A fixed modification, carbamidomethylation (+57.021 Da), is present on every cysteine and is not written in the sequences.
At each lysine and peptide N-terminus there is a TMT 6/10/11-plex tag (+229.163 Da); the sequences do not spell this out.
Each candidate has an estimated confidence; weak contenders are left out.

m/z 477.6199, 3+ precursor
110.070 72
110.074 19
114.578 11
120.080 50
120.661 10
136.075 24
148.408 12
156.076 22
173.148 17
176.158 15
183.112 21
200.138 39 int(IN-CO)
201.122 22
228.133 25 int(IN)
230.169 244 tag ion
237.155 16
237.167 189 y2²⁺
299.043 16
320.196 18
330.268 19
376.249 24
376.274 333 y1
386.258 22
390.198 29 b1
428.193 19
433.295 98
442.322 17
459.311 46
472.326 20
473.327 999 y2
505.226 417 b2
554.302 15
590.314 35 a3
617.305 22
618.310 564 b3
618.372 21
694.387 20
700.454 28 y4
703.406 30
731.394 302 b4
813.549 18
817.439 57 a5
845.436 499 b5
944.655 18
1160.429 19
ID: CDLINIPK - 0.99
Precursor mass error: +0.7 ppm | Matched intensity: 83% | Bond coverage: 7 of 7 | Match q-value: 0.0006 | Order not fixed by the main ion series: none

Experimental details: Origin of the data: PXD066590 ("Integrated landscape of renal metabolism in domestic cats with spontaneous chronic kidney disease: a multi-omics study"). Source species: Felis catus. Sample conditions: material: kidney cortex. Enzymatic digestion was performed using trypsin. MS instrument: Orbitrap Fusion Lumos.